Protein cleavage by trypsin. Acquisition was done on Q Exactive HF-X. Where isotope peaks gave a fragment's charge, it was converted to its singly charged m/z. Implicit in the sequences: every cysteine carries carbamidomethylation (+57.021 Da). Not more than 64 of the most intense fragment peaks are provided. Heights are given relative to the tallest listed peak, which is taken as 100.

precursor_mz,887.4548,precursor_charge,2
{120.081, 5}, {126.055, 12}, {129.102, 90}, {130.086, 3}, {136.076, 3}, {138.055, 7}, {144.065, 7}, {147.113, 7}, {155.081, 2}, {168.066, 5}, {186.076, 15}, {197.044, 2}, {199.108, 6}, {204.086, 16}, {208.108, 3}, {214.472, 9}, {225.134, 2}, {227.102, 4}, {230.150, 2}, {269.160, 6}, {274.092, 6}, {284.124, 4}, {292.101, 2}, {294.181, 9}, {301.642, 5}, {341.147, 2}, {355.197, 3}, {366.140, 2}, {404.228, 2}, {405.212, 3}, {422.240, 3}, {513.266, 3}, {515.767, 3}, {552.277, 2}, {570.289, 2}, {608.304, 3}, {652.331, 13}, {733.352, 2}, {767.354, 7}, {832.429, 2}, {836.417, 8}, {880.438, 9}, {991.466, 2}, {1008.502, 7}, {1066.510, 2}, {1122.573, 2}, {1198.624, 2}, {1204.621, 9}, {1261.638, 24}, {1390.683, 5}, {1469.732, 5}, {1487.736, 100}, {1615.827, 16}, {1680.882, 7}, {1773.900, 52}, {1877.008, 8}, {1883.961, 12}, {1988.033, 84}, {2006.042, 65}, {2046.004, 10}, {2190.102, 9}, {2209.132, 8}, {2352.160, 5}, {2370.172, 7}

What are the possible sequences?
GTKPEGPVQIDTEQFK 0.99

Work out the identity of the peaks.
120.08 [immonium F]; 129.10 [y1-H2O]; 130.09 [y1-NH3]; 147.11 [y1]; 269.16 [b3-H2O]; 284.12 [int. PEG]; 294.18 [y2]; 355.20 [int. KPE]; 404.23 [y3-H2O]; 405.21 [y3-NH3]; 422.24 [y3]; 513.27 [b5]; 552.28 [b6-H2O]; 570.29 [b6]; 608.30 [int. PEGPVQ]; 652.33 [y5]; 767.35 [y6]; 880.44 [y7]; 991.47 [y8-NH3]; 1008.50 [y8]; 1122.57 [b11]; 1204.62 [y10]; 1261.64 [y11]; 1390.68 [y12]; 1469.73 [y13-H2O]; 1487.74 [y13]; 1615.83 [y14]; 1773.90 [parent]

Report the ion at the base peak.
m/z 1487.736, ion y13, the last 13 residues (PEGPVQIDTEQFK), charge 1+.

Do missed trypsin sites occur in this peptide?
None present.

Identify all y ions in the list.
y1, y2, y3, y5, y6, y7, y8, y10, y11, y12, y13 and y14.